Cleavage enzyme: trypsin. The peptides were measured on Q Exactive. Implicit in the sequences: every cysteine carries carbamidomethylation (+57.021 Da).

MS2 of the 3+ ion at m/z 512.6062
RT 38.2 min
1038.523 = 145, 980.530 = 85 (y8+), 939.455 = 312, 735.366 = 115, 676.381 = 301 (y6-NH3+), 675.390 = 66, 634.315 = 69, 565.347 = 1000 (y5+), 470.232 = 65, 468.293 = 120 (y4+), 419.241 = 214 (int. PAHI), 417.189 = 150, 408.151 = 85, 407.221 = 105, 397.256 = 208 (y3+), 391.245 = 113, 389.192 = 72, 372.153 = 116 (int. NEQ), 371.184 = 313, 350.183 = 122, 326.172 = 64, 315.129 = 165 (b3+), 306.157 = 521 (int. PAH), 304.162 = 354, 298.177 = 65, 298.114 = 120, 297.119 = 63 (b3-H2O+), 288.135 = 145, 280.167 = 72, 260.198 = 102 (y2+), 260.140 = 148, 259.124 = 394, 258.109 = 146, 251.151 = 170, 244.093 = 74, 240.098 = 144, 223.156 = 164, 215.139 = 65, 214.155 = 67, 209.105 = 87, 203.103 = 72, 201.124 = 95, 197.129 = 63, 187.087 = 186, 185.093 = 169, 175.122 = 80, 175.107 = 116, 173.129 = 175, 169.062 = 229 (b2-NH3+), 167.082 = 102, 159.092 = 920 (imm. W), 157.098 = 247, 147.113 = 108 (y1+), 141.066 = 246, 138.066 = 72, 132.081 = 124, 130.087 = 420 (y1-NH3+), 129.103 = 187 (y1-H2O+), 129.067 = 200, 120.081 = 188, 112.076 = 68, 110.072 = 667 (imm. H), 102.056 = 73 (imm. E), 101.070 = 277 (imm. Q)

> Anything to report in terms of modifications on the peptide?
No, none.

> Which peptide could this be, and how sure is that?
1) ANEQITWQPAHIK 99%
Likely co-fragmented peptide: TTPSIVGFTSKDER (3+), giving 203.10 b2+, 304.16 y2+, 634.32 y5+, 735.37 y6+, 939.46 y8+, 1038.52 y9+